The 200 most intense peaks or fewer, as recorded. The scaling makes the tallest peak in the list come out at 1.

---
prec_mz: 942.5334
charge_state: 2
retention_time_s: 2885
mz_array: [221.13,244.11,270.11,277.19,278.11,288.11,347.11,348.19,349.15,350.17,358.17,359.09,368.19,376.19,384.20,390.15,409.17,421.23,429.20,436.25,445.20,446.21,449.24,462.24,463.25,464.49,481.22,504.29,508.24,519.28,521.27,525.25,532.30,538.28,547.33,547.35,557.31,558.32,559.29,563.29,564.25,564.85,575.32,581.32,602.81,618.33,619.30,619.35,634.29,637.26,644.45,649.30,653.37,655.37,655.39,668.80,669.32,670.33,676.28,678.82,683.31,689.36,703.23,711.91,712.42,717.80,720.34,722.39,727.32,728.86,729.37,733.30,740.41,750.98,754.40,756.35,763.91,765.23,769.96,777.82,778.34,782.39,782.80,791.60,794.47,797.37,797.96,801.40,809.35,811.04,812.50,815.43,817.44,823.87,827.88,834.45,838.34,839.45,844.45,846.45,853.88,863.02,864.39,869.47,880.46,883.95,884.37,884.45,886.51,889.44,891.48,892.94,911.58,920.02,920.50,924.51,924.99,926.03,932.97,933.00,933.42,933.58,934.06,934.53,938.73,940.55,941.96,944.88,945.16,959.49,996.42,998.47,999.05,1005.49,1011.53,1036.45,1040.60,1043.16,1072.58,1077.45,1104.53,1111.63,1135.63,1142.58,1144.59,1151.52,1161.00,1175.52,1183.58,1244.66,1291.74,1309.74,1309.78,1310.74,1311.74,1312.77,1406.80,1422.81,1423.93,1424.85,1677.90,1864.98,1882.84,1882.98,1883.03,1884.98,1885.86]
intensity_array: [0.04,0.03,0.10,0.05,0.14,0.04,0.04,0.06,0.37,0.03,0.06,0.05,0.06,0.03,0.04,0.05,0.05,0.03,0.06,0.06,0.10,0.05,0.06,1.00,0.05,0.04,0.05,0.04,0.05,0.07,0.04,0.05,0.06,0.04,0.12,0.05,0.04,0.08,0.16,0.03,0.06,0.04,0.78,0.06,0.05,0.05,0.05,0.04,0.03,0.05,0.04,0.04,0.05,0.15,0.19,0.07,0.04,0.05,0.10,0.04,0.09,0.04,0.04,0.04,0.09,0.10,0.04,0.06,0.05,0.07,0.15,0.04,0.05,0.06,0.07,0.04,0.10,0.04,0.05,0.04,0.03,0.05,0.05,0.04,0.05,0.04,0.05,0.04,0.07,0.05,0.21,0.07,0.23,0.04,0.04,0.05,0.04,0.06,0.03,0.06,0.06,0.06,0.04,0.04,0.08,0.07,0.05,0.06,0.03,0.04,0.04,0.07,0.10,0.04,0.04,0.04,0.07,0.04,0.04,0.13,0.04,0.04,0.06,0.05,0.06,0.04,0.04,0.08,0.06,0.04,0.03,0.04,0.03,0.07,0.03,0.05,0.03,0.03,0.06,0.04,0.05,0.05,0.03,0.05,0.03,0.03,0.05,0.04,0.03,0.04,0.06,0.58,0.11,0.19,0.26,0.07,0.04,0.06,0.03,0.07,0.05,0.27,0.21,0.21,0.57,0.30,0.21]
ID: NYALIPTAEVPLTNLVR
P(correct): 85%
PTMs: none; Theoretical neutral mass: 1883.0516 Da; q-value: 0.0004; Taxon: Escherichia coli; Specificity: one end was not made by the enzyme; Order not shown by the fragments: N1-Y2, P6-T7, P11-R17
Fragment annotation:
812.50	y7
911.58	y8
1040.60	y9
1111.63	y10
1309.74	y12
655.37	y12++
1422.81	y13
711.91	y13++
278.11	b2
349.15	b3
462.24	b4
575.32	b5
844.45	b8
1072.58	b10
547.33	y10-H2O++
1291.74	y12-H2O
445.20	b4-NH3
557.31	b5-H2O
348.19	internal YAL
1310.74	y12 isotope
1311.74	y12 2nd isotope

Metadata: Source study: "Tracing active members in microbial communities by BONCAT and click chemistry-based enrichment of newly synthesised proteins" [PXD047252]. The study covers Saccharomyces cerevisiae and Escherichia coli str. K-12 substr. W3110. Experimental condition: extract: newly synthesised protein eluate (amino acid-blocked streptavidin beads). Proteins were cut into peptides with trypsin. The instrument in this experiment was Bruker Daltonics timsTOF series.